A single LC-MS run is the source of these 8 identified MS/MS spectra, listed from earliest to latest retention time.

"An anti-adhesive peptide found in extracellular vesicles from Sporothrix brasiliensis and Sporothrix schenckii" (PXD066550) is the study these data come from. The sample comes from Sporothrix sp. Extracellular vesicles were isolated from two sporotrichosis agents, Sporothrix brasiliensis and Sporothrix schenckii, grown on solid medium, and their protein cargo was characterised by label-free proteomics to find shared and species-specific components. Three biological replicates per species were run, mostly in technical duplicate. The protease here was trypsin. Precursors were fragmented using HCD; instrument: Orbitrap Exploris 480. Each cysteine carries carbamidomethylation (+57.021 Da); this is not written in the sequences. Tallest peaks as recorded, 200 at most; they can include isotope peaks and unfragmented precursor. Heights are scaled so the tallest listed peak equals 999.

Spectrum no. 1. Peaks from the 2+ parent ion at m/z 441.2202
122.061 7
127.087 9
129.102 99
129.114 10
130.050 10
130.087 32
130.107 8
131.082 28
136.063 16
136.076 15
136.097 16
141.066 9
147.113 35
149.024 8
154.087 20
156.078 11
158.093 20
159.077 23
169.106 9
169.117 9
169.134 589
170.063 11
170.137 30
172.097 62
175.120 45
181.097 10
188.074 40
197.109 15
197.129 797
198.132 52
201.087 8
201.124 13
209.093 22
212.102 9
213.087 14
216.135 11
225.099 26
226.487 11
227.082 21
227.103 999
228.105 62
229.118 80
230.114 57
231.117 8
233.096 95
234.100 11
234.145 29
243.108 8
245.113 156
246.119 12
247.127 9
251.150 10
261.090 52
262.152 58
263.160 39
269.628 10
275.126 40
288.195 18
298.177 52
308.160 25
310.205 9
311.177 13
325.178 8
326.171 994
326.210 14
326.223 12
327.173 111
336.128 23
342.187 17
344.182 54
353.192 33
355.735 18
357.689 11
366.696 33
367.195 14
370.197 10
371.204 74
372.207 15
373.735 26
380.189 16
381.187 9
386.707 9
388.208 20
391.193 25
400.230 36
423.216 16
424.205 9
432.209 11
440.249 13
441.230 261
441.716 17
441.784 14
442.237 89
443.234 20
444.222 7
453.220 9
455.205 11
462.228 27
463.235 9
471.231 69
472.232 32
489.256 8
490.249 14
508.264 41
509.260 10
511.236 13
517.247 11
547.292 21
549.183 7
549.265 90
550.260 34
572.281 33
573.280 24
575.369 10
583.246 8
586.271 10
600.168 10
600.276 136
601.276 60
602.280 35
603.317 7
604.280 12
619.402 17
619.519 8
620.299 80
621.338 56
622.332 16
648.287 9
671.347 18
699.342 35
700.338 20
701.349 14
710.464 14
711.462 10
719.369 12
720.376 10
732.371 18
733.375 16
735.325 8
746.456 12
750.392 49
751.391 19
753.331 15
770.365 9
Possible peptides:
#1 MELHHSK	0.90
Explained peaks: 147.113 -> y1, 234.145 -> y2, 371.204 -> y3, 508.264 -> y4, 311.177 -> y5²⁺, 750.392 -> y6, 261.090 -> b2, 511.236 -> b4, 648.287 -> b5, 735.325 -> b6, 129.102 -> y1-H2O, 130.087 -> y1-NH3, 216.135 -> y2-H2O, 353.192 -> y3-H2O, 490.249 -> y4-H2O, 732.371 -> y6-H2O, 366.696 -> y6-H2O²⁺, 233.096 -> a2, 620.299 -> a5, 432.209 -> precursor-H2O²⁺, 234.100 -> a2 13C, 367.195 -> y6-H2O²⁺ 13C, 372.207 -> y3 13C, 733.375 -> y6-H2O 13C, 751.391 -> y6 13C

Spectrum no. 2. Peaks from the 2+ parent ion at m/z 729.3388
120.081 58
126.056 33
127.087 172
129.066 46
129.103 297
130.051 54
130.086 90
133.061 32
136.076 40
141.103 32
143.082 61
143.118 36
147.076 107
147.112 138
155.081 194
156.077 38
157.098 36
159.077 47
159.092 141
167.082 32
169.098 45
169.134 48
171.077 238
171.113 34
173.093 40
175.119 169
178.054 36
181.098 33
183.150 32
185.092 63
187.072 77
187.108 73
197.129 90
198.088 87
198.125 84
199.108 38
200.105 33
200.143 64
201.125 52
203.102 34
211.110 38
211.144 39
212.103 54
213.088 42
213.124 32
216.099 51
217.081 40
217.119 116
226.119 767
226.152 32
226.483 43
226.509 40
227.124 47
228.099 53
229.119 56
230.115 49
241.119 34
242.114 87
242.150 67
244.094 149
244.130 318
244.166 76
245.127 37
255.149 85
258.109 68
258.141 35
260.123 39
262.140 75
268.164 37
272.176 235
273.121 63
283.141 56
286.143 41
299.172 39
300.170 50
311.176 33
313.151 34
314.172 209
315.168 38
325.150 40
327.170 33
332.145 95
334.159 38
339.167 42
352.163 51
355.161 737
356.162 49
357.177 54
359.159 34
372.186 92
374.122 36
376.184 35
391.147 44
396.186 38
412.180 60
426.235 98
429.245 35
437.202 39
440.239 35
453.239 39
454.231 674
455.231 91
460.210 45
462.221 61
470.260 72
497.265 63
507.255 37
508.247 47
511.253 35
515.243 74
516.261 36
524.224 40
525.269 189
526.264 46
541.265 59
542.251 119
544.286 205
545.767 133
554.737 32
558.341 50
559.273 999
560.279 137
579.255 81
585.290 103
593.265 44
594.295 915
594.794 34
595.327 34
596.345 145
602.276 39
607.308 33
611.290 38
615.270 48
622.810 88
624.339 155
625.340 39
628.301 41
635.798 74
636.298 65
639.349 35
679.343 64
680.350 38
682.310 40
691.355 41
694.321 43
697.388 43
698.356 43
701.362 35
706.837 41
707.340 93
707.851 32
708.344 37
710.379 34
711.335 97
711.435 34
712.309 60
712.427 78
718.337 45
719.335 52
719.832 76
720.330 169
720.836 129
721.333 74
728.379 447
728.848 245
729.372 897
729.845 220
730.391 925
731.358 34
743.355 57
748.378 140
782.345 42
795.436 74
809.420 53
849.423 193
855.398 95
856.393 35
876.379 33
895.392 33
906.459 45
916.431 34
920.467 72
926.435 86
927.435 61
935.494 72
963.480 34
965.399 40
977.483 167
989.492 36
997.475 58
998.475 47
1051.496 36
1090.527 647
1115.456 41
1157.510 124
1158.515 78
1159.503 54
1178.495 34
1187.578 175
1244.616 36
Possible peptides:
#1 WLCAAHNEVNDK selected as M+1	0.90
Explained peaks: 147.112 -> y1, 262.140 -> y2, 376.184 -> y3, 718.337 -> y6, 855.398 -> y7, 926.435 -> y8, 997.475 -> y9, 1157.510 -> y10, 579.255 -> y10²⁺, 635.798 -> y11²⁺, 300.170 -> b2, 602.276 -> b5, 129.103 -> y1-H2O, 130.086 -> y1-NH3, 244.130 -> y2-H2O, 359.159 -> y3-NH3, 965.399 -> b8-NH3, 1178.495 -> b10-NH3, 272.176 -> a2, 719.832 -> precursor-H2O²⁺, 720.330 -> precursor-NH3²⁺, 159.092 -> imm. W, 636.298 -> y11²⁺ 13C, 719.335 -> y6 13C, 720.836 -> precursor-NH3²⁺ 13C, 721.333 -> precursor-NH3²⁺ 13C2, 927.435 -> y8 13C, 998.475 -> y9 13C, 1158.515 -> y10 13C

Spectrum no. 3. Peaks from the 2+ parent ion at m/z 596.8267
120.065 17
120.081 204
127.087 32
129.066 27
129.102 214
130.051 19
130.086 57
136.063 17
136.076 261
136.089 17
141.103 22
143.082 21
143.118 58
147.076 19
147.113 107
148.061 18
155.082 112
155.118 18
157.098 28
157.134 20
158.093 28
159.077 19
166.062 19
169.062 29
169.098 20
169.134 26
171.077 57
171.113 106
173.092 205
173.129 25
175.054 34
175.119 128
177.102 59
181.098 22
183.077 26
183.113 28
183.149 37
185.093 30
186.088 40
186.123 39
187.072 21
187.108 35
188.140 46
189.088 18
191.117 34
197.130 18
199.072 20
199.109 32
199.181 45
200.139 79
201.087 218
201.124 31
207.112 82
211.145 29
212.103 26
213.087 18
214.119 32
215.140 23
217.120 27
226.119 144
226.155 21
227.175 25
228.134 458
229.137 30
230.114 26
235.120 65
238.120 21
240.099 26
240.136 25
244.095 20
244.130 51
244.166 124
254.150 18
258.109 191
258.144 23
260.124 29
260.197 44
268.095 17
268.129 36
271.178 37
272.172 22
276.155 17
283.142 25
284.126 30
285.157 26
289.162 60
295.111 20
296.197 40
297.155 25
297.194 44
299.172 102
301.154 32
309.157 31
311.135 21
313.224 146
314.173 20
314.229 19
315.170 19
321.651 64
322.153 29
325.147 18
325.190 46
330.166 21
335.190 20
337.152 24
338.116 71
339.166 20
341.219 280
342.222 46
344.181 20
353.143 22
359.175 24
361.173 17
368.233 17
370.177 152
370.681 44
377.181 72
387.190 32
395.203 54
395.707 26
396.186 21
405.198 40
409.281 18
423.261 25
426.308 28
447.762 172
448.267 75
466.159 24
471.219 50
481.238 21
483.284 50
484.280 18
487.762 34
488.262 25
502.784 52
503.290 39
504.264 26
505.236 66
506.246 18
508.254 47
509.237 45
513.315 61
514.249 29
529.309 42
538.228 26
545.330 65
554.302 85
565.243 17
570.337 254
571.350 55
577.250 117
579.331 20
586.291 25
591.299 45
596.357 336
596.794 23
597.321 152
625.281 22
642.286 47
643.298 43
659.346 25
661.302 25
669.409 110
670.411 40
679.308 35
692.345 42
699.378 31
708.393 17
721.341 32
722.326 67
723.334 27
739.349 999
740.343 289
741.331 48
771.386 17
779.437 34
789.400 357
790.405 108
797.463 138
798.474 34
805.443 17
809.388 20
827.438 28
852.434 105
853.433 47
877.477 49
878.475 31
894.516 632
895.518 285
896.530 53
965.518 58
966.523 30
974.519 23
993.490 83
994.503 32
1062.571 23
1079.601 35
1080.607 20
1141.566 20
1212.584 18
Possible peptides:
#1 GGILIPHSENR	0.99
Explained peaks: 175.119 -> y1, 289.162 -> y2, 505.236 -> y4, 321.651 -> y5²⁺, 739.349 -> y6, 370.177 -> y6²⁺, 852.434 -> y7, 965.518 -> y8, 228.134 -> b3, 341.219 -> b4, 158.093 -> y1-NH3, 721.341 -> y6-H2O, 722.326 -> y6-NH3, 361.173 -> y6-H2O²⁺, 200.139 -> a3, 313.224 -> a4, 322.153 -> internal PHS, 229.137 -> b3 13C, 314.229 -> a4 13C, 342.222 -> b4 13C, 370.681 -> y6²⁺ 13C, 723.334 -> y6-NH3 13C, 853.433 -> y7 13C, 966.523 -> y8 13C

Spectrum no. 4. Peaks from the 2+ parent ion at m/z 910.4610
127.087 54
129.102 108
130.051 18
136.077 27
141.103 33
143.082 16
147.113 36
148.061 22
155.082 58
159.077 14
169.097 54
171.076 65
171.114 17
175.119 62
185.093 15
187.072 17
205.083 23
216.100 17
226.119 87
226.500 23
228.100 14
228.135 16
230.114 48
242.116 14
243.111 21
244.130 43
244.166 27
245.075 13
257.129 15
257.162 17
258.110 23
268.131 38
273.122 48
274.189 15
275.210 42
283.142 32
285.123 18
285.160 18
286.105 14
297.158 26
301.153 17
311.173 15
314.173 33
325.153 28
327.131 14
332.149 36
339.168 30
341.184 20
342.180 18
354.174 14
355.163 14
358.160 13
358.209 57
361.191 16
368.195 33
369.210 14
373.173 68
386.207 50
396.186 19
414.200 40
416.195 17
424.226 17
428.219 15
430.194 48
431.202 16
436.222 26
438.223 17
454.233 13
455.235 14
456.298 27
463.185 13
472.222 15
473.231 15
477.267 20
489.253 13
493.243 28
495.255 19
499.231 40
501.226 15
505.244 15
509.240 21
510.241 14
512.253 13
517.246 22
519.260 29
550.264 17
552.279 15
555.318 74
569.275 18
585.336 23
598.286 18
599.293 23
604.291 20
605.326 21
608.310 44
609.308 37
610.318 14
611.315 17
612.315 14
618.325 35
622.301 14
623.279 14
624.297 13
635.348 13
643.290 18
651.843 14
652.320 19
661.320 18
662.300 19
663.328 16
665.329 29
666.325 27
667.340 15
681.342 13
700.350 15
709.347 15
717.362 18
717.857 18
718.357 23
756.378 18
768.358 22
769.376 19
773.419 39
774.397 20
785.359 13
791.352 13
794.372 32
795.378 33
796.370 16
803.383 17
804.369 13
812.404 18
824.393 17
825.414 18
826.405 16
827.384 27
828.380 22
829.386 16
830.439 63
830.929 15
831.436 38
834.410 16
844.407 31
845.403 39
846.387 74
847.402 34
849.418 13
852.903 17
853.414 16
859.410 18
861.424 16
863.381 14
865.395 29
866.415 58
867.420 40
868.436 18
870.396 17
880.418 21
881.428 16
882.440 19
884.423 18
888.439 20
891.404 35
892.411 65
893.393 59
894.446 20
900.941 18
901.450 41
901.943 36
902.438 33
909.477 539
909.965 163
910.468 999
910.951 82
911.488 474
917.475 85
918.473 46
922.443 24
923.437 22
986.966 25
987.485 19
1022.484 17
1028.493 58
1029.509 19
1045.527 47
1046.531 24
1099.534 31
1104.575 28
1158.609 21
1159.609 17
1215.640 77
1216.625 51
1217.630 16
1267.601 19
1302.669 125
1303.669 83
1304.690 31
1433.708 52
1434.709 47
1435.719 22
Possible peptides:
#1 TGGGLMSGLQSGPAQSDKK selected as M+1	0.99
Explained peaks: 147.113 -> y1, 275.210 -> y2, 477.267 -> y4, 605.326 -> y5, 773.419 -> y7, 830.439 -> y8, 917.475 -> y9, 1045.527 -> y10, 1158.609 -> y11, 1215.640 -> y12, 1302.669 -> y13, 651.843 -> y13²⁺, 1433.708 -> y14, 717.362 -> y14²⁺, 830.929 -> y17²⁺, 159.077 -> b2, 216.100 -> b3, 273.122 -> b4, 386.207 -> b5, 517.246 -> b6, 774.397 -> b9, 129.102 -> y1-H2O, 368.195 -> b5-H2O, 499.231 -> b6-H2O, 643.290 -> b8-H2O, 756.378 -> b9-H2O, 884.423 -> b10-H2O, 1028.493 -> b12-H2O, 358.209 -> a5, 489.253 -> a6, 900.941 -> precursor-H2O²⁺, 901.450 -> precursor-NH3²⁺, 226.119 -> internal GPA, 228.135 -> internal GGL, 242.116 -> internal SGP, 297.158 -> internal PAQ, 717.857 -> y14²⁺ 13C, 718.357 -> y14²⁺ 13C2, 831.436 -> y17²⁺ 13C, 901.943 -> precursor-NH3²⁺ 13C, 902.438 -> precursor-NH3²⁺ 13C2, 918.473 -> y9 13C, 1046.531 -> y10 13C, 1159.609 -> y11 13C, 1303.669 -> y13 13C, 1434.709 -> y14 13C, 1435.719 -> y14 13C2

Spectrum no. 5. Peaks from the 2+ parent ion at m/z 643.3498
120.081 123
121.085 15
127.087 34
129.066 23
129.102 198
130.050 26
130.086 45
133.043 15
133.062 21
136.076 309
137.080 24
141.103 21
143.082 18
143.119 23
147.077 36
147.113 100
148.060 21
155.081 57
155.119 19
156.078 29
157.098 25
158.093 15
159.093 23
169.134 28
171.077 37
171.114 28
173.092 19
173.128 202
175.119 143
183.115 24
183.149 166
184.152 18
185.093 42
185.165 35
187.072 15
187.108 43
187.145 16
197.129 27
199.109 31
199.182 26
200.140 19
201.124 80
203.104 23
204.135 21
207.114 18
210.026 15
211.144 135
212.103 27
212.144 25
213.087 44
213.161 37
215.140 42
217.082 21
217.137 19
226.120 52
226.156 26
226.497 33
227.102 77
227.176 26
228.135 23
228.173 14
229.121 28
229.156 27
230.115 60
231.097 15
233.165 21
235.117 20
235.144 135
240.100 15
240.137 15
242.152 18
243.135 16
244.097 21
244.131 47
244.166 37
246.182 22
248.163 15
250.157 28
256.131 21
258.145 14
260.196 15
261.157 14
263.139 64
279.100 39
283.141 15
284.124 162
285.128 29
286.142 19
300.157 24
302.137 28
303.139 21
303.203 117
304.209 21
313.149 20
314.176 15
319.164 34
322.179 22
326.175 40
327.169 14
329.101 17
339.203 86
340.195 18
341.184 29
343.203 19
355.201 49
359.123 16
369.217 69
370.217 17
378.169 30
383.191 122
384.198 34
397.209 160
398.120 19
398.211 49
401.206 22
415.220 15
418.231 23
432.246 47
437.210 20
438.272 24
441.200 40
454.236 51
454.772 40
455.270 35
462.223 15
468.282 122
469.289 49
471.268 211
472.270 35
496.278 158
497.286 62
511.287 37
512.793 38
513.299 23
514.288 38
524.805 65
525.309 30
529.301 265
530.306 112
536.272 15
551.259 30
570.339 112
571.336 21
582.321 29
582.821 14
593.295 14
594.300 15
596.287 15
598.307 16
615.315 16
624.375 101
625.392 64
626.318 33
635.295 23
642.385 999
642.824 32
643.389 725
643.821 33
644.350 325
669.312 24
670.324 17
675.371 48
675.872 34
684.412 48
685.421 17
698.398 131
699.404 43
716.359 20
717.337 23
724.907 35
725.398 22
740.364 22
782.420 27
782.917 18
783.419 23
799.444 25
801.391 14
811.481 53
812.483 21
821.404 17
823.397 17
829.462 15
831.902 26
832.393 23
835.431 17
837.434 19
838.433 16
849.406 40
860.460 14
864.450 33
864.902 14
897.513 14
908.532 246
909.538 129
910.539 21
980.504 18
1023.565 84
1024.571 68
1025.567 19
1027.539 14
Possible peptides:
#1 VYDPLQVPAQR	0.99
Explained peaks: 175.119 -> y1, 471.268 -> y4, 570.339 -> y5, 698.398 -> y6, 811.481 -> y7, 908.532 -> y8, 454.772 -> y8²⁺, 1023.565 -> y9, 263.139 -> b2, 378.169 -> b3, 716.359 -> b6, 158.093 -> y1-NH3, 454.236 -> y4-NH3, 341.184 -> y6-NH3²⁺, 235.144 -> a2, 326.175 -> internal DPL, 339.203 -> internal PLQ, 438.272 -> internal PLQV, 136.076 -> imm. Y, 137.080 -> imm. Y 13C, 455.270 -> y8²⁺ 13C, 472.270 -> y4 13C, 699.404 -> y6 13C, 812.483 -> y7 13C, 909.538 -> y8 13C, 910.539 -> y8 13C2, 1024.571 -> y9 13C, 1025.567 -> y9 13C2

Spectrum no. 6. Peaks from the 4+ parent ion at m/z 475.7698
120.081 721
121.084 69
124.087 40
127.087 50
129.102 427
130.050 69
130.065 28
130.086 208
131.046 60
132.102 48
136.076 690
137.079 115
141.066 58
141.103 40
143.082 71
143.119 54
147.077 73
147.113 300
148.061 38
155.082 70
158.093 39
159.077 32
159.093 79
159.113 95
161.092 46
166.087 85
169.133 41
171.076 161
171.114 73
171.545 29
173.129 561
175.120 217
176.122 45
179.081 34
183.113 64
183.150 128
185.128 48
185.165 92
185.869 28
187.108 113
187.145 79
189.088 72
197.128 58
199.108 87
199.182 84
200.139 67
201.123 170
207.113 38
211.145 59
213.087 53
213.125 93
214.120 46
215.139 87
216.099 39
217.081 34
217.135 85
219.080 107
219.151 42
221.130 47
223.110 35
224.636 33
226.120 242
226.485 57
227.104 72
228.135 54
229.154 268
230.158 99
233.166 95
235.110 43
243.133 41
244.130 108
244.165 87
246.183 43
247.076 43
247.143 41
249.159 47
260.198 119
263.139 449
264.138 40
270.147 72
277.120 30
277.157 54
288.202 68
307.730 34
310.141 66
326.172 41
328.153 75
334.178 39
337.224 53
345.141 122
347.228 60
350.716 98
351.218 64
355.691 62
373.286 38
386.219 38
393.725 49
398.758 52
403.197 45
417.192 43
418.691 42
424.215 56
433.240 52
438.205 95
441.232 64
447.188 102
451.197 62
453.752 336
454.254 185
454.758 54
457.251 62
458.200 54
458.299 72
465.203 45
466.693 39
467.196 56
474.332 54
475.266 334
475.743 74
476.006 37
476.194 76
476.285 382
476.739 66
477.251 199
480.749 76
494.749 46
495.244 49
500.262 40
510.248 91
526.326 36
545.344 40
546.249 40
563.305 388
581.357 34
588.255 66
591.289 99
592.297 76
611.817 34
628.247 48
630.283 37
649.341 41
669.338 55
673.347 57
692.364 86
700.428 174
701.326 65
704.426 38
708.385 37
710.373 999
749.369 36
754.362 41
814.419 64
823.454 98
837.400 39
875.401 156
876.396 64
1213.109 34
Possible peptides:
#1 TSVPTHDHILVPETLLK	0.99
Explained peaks: 147.113 -> y1, 260.198 -> y2, 373.286 -> y3, 187.145 -> y3²⁺, 700.428 -> y6, 350.716 -> y6²⁺, 189.088 -> b2, 875.401 -> b8, 438.205 -> b8²⁺, 494.749 -> b9²⁺, 649.341 -> b12²⁺, 433.240 -> b12³⁺, 129.102 -> y1-H2O, 130.086 -> y1-NH3, 229.154 -> y4-NH3²⁺, 171.076 -> b2-H2O, 270.147 -> b3-H2O, 161.092 -> a2, 351.218 -> y6²⁺ 13C

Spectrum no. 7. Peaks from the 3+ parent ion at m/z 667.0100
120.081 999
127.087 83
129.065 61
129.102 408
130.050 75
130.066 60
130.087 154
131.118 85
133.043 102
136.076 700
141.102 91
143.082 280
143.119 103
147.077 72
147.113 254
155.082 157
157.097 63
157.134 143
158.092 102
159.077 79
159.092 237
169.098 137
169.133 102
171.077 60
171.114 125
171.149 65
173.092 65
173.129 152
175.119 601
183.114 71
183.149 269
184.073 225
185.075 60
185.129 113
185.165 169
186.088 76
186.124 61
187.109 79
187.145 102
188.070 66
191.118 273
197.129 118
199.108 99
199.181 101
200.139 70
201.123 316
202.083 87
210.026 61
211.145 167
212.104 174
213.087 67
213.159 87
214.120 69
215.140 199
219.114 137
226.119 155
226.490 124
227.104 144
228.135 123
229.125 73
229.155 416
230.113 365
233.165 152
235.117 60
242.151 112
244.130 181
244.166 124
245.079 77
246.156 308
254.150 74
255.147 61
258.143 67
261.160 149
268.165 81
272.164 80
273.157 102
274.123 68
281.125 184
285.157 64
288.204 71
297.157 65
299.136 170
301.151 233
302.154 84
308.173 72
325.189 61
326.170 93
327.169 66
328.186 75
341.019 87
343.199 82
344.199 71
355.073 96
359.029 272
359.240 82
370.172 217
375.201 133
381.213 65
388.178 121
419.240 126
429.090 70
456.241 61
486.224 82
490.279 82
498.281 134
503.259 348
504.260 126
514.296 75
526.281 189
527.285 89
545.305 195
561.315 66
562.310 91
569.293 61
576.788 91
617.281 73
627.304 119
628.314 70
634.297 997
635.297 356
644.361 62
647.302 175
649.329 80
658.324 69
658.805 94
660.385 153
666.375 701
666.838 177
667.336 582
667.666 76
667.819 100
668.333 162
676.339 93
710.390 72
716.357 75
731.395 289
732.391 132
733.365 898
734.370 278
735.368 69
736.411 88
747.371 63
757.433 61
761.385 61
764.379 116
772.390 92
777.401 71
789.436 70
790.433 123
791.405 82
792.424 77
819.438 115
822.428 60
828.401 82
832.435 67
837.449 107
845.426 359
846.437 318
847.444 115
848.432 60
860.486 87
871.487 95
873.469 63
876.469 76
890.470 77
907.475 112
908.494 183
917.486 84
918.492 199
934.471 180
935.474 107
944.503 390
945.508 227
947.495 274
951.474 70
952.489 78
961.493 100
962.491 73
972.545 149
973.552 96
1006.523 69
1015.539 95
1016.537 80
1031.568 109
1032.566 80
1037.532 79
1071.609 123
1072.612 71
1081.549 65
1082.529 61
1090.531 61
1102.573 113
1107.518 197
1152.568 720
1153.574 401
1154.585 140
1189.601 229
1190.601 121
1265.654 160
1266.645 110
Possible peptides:
#1 AFGIHPLTAEDIVMQEAR selected as M+1	0.99
Explained peaks: 175.119 -> y1, 246.156 -> y2, 375.201 -> y3, 503.259 -> y4, 634.297 -> y5, 733.365 -> y6, 961.493 -> y8, 1090.531 -> y9, 890.470 -> y16²⁺, 219.114 -> b2, 526.281 -> b5, 736.411 -> b7, 837.449 -> b8, 419.240 -> b8²⁺, 908.494 -> b9, 1037.532 -> b10, 1152.568 -> b11, 576.788 -> b11²⁺, 1265.654 -> b12, 158.092 -> y1-NH3, 229.125 -> y2-NH3, 486.224 -> y4-NH3, 617.281 -> y5-NH3, 819.438 -> b8-H2O, 191.118 -> a2, 498.281 -> a5, 308.173 -> internal GIH, 328.186 -> internal DIV, 344.199 -> internal IVM, 120.081 -> imm. F, 504.260 -> y4 13C, 527.285 -> b5 13C, 635.297 -> y5 13C, 734.370 -> y6 13C, 735.368 -> y6 13C2, 962.491 -> y8 13C, 1153.574 -> b11 13C, 1154.585 -> b11 13C2

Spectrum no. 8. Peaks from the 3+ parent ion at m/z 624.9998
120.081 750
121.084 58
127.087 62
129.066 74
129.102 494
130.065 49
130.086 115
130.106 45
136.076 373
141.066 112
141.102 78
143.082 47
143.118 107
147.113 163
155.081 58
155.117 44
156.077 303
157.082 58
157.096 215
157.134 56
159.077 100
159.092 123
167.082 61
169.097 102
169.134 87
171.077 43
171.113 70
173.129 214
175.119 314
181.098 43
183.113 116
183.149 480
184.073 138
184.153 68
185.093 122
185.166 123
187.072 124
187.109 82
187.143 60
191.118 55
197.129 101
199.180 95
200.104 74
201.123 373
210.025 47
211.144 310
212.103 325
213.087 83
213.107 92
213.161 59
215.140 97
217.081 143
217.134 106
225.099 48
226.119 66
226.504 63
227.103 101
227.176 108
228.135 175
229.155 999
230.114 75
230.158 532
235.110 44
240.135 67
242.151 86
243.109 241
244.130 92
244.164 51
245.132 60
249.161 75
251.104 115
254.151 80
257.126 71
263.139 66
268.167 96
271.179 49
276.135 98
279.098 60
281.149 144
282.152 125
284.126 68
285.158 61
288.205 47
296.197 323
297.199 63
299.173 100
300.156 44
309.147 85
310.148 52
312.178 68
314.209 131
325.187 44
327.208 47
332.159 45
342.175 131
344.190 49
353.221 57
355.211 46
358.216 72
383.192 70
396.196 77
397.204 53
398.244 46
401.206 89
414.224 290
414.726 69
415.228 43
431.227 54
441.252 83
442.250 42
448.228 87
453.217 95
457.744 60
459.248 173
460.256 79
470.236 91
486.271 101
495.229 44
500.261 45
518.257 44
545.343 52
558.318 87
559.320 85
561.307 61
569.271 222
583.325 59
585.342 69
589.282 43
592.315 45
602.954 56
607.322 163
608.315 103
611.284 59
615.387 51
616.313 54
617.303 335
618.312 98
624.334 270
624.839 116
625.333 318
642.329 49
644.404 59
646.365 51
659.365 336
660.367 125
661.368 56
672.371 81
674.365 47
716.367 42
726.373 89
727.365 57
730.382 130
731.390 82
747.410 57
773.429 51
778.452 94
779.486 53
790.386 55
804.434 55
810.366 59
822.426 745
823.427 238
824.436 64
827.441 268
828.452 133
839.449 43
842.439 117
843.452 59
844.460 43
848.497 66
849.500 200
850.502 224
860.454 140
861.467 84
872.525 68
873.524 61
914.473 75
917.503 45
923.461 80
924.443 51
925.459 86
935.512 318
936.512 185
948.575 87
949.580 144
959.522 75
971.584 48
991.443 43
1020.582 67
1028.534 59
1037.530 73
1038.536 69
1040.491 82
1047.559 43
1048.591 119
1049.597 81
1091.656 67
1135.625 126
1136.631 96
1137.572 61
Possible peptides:
#1 ADLTKPFSVSPLFQVSH	0.99
Explained peaks: 156.077 -> y1, 243.109 -> y2, 342.175 -> y3, 470.236 -> y4, 617.303 -> y5, 730.382 -> y6, 827.441 -> y7, 414.224 -> y7²⁺, 914.473 -> y8, 457.744 -> y8²⁺, 187.072 -> b2, 300.156 -> b3, 401.206 -> b4, 860.454 -> b8, 959.522 -> b9, 225.099 -> y2-H2O, 383.192 -> b4-H2O, 842.439 -> b8-H2O, 1028.534 -> b10-H2O, 159.077 -> a2, 332.159 -> internal PFS, 358.216 -> internal PLF, 431.227 -> internal PFSV, 460.256 -> internal KPFS, 486.271 -> internal PLFQ, 518.257 -> internal PFSVS, 585.342 -> internal PLFQV, 672.371 -> internal PLFQVS, 120.081 -> imm. F, 121.084 -> imm. F 13C, 157.082 -> y1 13C, 414.726 -> y7²⁺ 13C, 415.228 -> y7²⁺ 13C2, 618.312 -> y5 13C, 731.390 -> y6 13C, 828.452 -> y7 13C